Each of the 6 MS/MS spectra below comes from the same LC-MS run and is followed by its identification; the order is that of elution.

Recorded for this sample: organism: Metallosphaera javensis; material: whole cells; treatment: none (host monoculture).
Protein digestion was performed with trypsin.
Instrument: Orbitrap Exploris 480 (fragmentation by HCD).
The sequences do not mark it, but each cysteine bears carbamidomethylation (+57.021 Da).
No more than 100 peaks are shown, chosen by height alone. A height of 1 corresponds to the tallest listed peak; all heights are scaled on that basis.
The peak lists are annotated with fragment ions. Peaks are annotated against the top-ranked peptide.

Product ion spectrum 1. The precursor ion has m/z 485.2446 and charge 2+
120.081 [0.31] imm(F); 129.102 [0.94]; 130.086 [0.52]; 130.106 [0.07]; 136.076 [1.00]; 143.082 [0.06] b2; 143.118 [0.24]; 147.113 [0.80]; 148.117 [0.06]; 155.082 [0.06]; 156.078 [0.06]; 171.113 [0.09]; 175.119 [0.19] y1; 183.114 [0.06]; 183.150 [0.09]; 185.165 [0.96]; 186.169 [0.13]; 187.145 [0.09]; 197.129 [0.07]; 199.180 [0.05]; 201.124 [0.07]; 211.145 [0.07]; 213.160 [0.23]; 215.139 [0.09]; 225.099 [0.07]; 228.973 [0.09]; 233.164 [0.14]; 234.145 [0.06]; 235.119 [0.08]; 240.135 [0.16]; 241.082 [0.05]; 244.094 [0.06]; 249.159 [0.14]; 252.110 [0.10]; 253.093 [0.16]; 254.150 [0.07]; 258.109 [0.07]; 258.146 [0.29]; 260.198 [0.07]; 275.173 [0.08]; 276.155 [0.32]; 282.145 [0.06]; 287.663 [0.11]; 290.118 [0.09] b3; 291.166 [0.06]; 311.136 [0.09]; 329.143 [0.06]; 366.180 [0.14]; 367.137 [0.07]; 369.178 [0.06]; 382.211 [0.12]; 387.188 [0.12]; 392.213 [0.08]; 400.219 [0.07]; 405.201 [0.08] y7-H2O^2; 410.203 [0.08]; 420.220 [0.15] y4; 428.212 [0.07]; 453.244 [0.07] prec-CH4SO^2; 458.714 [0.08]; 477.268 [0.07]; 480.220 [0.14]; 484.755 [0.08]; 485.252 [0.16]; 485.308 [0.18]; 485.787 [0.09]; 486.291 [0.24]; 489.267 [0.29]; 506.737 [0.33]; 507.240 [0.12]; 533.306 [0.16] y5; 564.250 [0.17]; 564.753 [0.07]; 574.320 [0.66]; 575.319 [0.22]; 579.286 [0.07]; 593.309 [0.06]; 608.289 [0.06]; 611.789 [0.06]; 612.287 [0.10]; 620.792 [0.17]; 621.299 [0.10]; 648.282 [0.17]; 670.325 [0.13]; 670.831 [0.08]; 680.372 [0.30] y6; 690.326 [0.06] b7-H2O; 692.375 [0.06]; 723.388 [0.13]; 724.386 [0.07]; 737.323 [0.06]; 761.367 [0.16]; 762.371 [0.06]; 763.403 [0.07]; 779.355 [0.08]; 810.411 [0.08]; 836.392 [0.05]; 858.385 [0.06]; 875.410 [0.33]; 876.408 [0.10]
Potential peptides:
1. AAM[Oxidation]FLTGSR, very likely, 90%
Formula: C41H68N12O13S
Matched intensity: 9%
Bond coverage: 5 of 8

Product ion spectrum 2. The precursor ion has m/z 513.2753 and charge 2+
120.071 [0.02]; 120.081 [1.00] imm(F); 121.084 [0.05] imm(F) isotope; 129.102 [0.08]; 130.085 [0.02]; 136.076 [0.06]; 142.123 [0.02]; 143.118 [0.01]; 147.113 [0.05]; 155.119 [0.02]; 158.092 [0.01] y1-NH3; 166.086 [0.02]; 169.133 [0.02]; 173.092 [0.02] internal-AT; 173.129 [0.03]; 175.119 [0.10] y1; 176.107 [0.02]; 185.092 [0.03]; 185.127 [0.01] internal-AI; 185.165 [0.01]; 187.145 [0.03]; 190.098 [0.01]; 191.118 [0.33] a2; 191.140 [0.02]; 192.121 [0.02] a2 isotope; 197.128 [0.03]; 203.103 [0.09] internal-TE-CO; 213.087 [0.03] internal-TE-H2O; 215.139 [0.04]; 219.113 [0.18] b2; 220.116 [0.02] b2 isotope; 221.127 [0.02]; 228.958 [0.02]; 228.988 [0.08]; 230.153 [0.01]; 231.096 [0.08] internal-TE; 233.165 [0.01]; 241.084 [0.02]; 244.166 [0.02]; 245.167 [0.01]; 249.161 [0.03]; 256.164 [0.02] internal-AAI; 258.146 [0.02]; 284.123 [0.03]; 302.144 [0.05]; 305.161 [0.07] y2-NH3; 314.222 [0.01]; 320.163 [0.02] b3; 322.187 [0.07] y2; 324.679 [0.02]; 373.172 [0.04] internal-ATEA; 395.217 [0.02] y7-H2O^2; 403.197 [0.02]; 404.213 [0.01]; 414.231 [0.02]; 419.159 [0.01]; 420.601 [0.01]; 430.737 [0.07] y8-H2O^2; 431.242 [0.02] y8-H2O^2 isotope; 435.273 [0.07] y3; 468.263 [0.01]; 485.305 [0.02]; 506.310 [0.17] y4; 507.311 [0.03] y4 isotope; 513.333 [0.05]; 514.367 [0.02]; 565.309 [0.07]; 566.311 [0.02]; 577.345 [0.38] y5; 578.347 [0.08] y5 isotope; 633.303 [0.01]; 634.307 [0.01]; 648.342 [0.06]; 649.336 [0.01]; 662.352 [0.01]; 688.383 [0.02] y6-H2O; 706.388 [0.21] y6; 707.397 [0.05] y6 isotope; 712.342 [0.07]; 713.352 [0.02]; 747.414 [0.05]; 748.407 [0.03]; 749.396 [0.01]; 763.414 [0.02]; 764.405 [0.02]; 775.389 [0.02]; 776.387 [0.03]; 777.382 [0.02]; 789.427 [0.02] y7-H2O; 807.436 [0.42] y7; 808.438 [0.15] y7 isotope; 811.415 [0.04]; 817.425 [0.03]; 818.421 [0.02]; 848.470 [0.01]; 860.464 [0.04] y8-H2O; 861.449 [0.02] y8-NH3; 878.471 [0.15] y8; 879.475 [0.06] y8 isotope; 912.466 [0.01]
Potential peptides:
1. FATEAAIFR, near certain, 99%
Formula: C48H72N12O13
Matched intensity: 71%
Bond coverage: 8 of 8

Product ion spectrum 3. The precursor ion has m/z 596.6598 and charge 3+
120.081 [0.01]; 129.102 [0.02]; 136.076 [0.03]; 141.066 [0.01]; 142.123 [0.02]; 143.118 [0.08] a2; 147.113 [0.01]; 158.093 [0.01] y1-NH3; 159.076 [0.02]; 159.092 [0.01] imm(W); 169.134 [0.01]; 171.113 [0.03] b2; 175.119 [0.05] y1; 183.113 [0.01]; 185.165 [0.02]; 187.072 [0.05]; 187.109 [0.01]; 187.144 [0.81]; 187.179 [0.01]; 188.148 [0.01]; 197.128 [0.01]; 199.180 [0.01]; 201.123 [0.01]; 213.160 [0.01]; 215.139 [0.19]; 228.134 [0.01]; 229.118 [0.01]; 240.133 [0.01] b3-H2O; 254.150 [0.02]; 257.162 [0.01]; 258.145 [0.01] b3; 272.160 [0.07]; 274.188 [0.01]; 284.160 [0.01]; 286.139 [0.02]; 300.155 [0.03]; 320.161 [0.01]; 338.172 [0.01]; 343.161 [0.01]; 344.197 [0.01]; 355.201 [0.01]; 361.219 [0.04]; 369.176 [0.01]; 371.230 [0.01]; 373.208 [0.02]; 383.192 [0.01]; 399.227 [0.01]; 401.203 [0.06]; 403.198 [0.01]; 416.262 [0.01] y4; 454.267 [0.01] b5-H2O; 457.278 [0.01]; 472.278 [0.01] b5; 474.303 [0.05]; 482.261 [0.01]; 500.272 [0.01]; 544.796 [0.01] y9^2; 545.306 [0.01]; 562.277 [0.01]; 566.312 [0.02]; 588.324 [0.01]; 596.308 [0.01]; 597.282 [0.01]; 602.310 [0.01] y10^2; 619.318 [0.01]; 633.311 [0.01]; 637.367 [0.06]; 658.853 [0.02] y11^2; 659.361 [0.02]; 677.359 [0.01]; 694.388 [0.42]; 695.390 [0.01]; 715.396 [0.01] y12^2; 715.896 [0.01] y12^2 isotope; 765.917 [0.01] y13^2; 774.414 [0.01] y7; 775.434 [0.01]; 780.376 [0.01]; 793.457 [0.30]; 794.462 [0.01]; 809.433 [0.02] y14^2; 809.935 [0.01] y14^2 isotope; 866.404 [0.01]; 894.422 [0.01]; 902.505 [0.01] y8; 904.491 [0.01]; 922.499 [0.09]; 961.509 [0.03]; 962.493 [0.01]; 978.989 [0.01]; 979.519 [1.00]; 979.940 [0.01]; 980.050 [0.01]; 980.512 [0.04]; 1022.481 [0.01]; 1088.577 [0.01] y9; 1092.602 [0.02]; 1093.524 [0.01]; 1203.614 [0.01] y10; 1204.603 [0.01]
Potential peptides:
1. GLSTLIDWKDKDAIGR, very likely, 85%
2. anything else, long shot, 15%
Formula: C79H130N22O25
Matched intensity: 8%
Bond coverage: 10 of 15
Probably co-isolated: TLGEVGYLSVR (2+, m/z 597.33): b2 215.14, b3 272.16, y2 274.19, y3 361.22, b4 401.20, y4 474.30, b5 500.27, y5 637.37, y6 694.39, y7 793.46, y8 922.50, y9 979.52, y10 1092.60

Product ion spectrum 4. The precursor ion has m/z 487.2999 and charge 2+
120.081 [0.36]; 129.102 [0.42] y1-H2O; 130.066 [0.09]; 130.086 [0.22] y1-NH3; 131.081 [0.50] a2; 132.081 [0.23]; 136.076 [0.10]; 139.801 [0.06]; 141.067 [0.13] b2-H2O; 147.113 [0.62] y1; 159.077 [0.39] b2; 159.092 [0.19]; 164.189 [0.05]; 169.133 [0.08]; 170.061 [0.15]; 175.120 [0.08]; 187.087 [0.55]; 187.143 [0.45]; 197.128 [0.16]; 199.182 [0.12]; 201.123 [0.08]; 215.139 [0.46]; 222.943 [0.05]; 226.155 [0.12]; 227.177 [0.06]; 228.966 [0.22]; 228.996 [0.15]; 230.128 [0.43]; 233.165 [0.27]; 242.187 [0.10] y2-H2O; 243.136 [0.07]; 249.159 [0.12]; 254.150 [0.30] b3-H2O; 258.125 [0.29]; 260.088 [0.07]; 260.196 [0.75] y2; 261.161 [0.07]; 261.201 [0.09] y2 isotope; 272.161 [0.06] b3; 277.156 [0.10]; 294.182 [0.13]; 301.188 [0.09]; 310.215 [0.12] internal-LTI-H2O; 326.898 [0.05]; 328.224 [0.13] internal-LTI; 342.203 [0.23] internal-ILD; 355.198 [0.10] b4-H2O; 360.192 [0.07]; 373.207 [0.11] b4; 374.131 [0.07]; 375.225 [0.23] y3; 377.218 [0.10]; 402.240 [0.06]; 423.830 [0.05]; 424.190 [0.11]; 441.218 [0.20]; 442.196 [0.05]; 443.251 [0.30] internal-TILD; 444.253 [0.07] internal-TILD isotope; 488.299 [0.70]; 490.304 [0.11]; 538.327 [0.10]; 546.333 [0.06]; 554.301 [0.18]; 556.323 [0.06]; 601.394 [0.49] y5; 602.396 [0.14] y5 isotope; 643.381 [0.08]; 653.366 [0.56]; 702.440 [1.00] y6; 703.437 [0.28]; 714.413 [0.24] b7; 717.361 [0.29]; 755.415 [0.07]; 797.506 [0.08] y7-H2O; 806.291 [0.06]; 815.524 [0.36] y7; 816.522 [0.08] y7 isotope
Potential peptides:
1. GTLTILDIK, near certain, 99%
Formula: C44H80N10O14
Matched intensity: 45%
Bond coverage: 6 of 8

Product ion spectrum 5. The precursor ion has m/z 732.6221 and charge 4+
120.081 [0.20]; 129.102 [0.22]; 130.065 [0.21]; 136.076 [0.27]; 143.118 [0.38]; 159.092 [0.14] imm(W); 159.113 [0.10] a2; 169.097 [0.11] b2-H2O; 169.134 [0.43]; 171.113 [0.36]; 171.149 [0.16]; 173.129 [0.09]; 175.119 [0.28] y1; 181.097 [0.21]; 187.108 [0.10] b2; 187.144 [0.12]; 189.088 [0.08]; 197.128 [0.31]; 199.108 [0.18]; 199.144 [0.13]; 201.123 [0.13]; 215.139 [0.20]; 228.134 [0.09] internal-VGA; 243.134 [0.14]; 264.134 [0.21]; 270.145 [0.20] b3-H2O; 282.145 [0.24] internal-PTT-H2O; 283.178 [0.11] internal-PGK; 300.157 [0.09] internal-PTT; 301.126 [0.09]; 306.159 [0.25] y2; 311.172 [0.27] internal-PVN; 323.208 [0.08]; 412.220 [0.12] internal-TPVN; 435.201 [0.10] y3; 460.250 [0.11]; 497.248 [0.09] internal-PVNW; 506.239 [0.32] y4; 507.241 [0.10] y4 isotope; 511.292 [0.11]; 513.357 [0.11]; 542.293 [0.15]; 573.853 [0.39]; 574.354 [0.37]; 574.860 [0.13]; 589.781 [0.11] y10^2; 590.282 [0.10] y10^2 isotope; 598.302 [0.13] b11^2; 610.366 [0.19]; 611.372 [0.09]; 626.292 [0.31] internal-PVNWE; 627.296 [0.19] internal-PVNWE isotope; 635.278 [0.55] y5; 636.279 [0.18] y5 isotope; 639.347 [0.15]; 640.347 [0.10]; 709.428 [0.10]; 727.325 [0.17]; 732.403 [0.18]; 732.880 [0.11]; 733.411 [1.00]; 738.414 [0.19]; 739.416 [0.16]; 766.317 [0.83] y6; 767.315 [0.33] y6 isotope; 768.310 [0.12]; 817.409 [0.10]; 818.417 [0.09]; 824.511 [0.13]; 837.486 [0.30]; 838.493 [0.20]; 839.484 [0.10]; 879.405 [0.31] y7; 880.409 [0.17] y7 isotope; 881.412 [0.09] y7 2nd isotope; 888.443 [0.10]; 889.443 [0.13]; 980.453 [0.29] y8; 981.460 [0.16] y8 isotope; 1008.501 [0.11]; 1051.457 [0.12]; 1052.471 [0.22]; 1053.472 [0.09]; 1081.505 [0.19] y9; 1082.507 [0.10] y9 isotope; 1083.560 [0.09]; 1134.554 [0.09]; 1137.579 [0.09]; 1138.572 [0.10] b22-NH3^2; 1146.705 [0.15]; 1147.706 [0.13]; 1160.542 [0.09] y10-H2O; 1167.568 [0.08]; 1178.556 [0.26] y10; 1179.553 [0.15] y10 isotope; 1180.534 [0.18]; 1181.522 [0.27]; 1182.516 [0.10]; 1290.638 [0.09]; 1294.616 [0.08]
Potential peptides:
1. VSTPVNWEPGKEVVVGAPTTLMEAEMR, near certain, 99%
Formula: C128H207N33O41S2
Matched intensity: 40%
Bond coverage: 12 of 26

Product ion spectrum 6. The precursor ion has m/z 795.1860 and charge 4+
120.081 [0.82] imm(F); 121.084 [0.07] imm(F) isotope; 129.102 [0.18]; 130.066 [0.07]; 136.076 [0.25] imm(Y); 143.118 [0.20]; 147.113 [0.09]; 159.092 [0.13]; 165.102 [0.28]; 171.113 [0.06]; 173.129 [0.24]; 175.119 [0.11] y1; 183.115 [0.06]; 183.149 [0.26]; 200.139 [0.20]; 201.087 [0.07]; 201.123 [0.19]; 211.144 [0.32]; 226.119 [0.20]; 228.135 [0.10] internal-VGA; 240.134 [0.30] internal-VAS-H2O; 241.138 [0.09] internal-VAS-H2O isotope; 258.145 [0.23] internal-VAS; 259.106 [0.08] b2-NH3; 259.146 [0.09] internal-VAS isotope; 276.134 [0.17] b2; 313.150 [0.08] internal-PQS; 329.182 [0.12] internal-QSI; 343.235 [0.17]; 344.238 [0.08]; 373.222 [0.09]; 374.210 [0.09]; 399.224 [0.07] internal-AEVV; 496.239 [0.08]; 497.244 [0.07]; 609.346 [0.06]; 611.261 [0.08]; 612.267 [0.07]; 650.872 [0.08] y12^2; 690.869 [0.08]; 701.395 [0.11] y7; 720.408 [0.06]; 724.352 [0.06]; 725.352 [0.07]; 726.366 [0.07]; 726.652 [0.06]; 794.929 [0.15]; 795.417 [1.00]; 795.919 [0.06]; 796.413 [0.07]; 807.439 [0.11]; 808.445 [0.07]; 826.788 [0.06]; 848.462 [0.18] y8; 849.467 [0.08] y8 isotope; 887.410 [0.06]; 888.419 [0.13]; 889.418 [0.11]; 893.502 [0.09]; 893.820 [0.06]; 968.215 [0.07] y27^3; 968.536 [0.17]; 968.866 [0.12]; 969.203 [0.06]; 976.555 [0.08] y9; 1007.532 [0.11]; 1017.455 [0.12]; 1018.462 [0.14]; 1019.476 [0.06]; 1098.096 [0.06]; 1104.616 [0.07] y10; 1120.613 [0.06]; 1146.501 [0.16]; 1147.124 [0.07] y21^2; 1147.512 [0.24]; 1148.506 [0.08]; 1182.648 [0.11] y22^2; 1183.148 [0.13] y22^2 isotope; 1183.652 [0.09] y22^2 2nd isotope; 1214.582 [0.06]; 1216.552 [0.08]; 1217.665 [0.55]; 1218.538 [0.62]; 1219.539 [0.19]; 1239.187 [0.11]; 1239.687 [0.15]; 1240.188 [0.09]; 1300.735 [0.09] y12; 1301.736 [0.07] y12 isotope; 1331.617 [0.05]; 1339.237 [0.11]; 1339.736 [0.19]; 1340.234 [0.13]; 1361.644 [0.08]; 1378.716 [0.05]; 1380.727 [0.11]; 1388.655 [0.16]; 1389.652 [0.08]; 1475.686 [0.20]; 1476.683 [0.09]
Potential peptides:
1. FQPQSILAVASRPYAFTPVQKFAEVVGAR, very likely, 90%
Formula: C148H229N39O39
Matched intensity: 27%
Bond coverage: 9 of 28